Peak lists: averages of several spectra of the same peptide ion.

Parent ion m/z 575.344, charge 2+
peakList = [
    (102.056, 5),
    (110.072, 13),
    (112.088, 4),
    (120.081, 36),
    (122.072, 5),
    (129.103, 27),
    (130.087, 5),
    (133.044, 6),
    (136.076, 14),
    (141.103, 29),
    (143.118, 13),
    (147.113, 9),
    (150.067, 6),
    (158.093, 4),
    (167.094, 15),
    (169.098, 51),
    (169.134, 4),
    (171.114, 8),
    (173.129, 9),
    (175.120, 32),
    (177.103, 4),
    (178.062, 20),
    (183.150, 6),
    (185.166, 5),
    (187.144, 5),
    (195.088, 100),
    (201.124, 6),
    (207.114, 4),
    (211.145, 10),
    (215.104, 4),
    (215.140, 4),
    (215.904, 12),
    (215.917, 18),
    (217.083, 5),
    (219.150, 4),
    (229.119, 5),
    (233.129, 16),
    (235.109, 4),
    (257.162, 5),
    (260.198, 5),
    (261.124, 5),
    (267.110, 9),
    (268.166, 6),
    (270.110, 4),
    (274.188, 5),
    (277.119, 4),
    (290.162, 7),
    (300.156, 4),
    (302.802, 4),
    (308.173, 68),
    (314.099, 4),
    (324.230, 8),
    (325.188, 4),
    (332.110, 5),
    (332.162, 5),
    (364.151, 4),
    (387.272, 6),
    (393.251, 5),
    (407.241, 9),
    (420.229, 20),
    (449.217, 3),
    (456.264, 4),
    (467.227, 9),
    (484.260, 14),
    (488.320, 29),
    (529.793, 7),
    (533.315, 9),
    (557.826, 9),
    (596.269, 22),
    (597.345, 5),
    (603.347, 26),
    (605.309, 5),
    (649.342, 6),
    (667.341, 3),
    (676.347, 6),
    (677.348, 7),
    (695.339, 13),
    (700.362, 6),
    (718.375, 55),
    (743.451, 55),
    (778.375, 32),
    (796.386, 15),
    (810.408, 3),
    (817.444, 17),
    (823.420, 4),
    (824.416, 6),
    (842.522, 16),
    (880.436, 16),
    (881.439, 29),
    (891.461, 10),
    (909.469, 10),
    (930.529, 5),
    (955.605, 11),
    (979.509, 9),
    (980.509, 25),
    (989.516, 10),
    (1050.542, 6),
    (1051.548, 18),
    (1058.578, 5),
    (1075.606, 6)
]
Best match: GHLVPLLC(+57.02)LK
Confidence in the match: 99%
Mods: carbamidomethylation on C8 | Share of listed intensity explained: 32% | Backbone bonds with an ion: 7 of 9 | From protein: Tyrosine--tRNA ligase (tyrS, P0AGJ9) | Location: 50-59 | Protein's organism: Escherichia coli
Ions assigned: imm. H at 110.072, y1-H2O at 129.103, y1-NH3 at 130.087, imm. C(cam) at 133.044, y1 at 147.113, a2 at 167.094, b2 at 195.088, y2 at 260.198, b3-H2O at 290.162, b3 at 308.173, PLL internal at 324.230, b4 at 407.241, y3 at 420.229, PLLC(+57.02) internal at 484.260, y4 at 533.315, PLLC(+57.02)L internal at 597.345, y6 at 743.451, y7 at 842.522, y8 at 955.605

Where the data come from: The sample material stems from Escherichia coli. Fragmentation type: HCD.